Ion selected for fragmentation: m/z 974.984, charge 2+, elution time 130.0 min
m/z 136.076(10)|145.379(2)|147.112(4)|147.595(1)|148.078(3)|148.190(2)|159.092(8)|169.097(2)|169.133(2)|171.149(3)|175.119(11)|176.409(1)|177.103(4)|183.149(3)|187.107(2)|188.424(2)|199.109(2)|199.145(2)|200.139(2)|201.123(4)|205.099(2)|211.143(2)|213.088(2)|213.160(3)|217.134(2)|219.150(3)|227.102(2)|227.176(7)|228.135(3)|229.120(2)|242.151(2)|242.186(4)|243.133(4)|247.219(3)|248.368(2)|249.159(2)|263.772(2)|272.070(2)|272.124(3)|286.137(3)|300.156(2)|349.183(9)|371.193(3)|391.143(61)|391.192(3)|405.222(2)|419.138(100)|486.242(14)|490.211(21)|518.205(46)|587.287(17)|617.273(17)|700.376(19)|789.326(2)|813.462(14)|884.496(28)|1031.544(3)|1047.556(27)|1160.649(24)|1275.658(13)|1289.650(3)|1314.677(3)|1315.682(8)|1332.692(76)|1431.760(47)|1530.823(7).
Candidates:
1. C(+39.99)AGFVVGDLYALLTHSSR [70%]
2. another sequence or form [30%]
Neutral mass: 1947.953 Da
Peak annotations: imm Y = 136.076, VV-CO internal = 171.149, y1 = 175.119, GF-CO internal = 177.103, VV internal = 199.145, DL-CO internal = 201.123, GF internal = 205.099, LL internal = 227.176, DL internal = 229.120, b3 = 272.070, VGD internal = 272.124, y3 = 349.183, VVGD internal = 371.193, a4 = 391.143, b4 = 419.138, y4 = 486.242, a5 = 490.211, b5 = 518.205, y5 = 587.287, b6 = 617.273, y6 = 700.376, b8 = 789.326, y7 = 813.462, y8 = 884.496, y9 = 1047.556, y10 = 1160.649, y11 = 1275.658, y12-H2O = 1314.677, y12-NH3 = 1315.682, y12 = 1332.692, y13 = 1431.760, y14 = 1530.823

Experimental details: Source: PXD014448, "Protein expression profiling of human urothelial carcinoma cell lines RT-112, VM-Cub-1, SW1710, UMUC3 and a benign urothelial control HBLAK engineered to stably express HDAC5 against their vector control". Sample organism: Homo sapiens. Conditions of this sample: strain: RT-112; material: cultured cells; genotype: HDAC5 overexpression (lentiviral); health: urothelial carcinoma; medium: DMEM GlutaMAX with 10% fetal calf serum. Protease for the digest: trypsin. These are HCD spectra acquired on Q Exactive.